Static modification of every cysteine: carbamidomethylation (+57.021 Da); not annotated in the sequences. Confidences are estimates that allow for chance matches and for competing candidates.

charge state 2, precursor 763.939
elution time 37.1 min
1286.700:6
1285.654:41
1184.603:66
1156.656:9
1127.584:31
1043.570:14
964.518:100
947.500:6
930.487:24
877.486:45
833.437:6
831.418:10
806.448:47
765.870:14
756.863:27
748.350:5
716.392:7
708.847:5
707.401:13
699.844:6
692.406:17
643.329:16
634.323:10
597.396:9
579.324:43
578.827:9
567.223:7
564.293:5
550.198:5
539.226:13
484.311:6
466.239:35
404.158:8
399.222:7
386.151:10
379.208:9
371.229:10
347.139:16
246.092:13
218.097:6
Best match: IKEIIVDALDIER
Certainty: high
Other candidates: n/a
Calculated mass: 1525.8716 Da | Explained intensity: 15% | Measured neutral mass: 1525.863 Da | Residues whose order the peaks leave open: K2-E3, A8-R13
Identified fragments:
716.392,y6+
831.418,y7+
930.487,y8+
1043.570,y9+
1156.656,y10+
578.827,y10++
707.401,y12++
371.229,b3+
484.311,b4+
597.396,b5+

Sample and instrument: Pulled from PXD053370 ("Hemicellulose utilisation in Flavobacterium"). Sample species: Flavobacterium sp. F52. Experimental condition: strain: DSM2064 (UW101); material: whole cells; medium: minimal A medium with glucose. Proteins were cut into peptides with trypsin. The spectra were recorded on Orbitrap Fusion.